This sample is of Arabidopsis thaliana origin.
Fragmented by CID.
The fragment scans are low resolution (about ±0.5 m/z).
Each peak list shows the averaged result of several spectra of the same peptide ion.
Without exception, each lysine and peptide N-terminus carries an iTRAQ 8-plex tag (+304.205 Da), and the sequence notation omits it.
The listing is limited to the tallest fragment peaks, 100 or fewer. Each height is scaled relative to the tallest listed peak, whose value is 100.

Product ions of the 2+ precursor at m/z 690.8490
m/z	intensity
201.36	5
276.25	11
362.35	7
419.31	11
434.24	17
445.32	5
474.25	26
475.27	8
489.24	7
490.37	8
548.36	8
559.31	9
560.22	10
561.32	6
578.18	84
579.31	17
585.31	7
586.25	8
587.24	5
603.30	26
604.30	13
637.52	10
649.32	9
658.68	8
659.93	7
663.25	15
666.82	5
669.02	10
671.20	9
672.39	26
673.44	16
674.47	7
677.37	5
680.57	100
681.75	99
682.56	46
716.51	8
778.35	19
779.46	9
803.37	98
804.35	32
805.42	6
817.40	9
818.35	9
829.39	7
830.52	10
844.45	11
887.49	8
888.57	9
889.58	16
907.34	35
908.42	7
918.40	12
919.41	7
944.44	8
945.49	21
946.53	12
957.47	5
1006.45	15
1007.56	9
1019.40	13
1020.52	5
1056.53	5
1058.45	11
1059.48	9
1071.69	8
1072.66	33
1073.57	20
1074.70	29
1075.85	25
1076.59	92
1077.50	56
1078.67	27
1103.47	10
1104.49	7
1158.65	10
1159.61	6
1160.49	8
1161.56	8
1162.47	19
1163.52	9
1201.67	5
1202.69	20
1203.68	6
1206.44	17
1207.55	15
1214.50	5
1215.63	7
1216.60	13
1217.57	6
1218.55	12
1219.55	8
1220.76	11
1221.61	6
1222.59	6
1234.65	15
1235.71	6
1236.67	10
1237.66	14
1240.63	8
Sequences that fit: {"GTDAEEVAER": 0.99}
Elemental formula: C49[13C]7H93N16[15N]O23
Theoretical neutral mass: 1379.6835 Da
Matched intensity: 31%
Source protein: ATP phosphoribosyltransferase 2, chloroplastic (HISN1B, Q8GSJ1)
Order not fixed by the main ion series: A8-E9
Fragment ions:
ion	m/z
b2-H2O	445.32
y4	474.25
y4 iso1	475.27
b3-H2O	560.22
b3	578.18
b3 iso1	579.31
y5-H2O	585.31
y5-NH3	586.25
y5	603.30
y5 iso1	604.30
b4	649.32
b5	778.35
b5 iso1	779.46
y7	803.37
y7 iso1	804.35
b6	907.34
b6 iso1	908.42
y8	918.40
y8 iso1	919.41
b7	1006.45
b7 iso1	1007.56
y9	1019.40
y9 iso1	1020.52
b9	1206.44
b9 iso1	1207.55